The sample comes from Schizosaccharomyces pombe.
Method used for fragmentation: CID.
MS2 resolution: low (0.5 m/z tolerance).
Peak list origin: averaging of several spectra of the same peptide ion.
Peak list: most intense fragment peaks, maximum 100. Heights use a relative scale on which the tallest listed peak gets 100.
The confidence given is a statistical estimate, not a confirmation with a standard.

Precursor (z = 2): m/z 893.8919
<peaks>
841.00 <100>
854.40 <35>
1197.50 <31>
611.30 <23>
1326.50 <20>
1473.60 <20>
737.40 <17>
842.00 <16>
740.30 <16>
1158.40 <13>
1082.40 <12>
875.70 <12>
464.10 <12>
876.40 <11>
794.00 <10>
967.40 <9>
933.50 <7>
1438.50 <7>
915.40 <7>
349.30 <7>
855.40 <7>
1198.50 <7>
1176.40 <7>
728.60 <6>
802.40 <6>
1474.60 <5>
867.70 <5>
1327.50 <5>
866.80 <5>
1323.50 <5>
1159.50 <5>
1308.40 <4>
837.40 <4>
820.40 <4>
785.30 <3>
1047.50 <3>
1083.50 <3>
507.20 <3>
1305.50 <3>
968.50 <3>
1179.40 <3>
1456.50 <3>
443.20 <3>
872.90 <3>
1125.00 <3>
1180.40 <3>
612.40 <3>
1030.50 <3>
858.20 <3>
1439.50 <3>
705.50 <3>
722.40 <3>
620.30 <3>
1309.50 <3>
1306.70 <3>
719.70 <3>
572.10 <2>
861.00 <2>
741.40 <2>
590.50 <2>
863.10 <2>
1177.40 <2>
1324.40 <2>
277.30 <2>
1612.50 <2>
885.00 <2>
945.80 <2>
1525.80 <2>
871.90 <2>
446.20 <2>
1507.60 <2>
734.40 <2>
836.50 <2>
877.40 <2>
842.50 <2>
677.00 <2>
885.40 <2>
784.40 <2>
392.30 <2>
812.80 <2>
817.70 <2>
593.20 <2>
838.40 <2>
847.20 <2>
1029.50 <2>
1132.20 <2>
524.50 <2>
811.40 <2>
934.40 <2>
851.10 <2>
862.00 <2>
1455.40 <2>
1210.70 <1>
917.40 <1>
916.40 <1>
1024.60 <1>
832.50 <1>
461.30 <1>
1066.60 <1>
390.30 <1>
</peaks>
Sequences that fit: {"EAIFEDDLNEFDSSR": 0.99}
Elemental formula: C76H111N19O31; Backbone bonds with an ion: 12 of 14; Protein: Tubulin gamma chain (gtb1, P25295); Residues the ladder does not order: E1-A2
Peaks accounted for: 349.30 is y3; 464.10 is y4; 611.30 is y5; 740.30 is y6; 854.40 is y7; 967.40 is y8; 1082.40 is y9; 1197.50 is y10; 1326.50 is y11; 1473.60 is y12; 737.40 is y12²⁺; 794.00 is y13²⁺; 820.40 is b7; 933.50 is b8; 1047.50 is b9; 1176.40 is b10; 1323.50 is b11; 1438.50 is b12; 1612.50 is b14; 722.40 is y6-H2O; 837.40 is y7-NH3; 1179.40 is y10-H2O; 1308.40 is y11-H2O; 1456.50 is y12-NH3; 443.20 is b4-H2O; 802.40 is b7-H2O; 915.40 is b8-H2O; 1030.50 is b9-NH3; 1158.40 is b10-H2O; 1305.50 is b11-H2O; 885.00 is prec-H2O²⁺; 612.40 is y5+i; 741.40 is y6+i; 838.40 is y7-NH3+i; 855.40 is y7+i; 916.40 is b8-H2O+i; 934.40 is b8+i; 968.50 is y8+i; 1083.50 is y9+i; 1177.40 is b10+i; 1198.50 is y10+i; 1306.70 is b11-H2O+i; 1324.40 is b11+i; 1327.50 is y11+i; 1439.50 is b12+i; 1474.60 is y12+i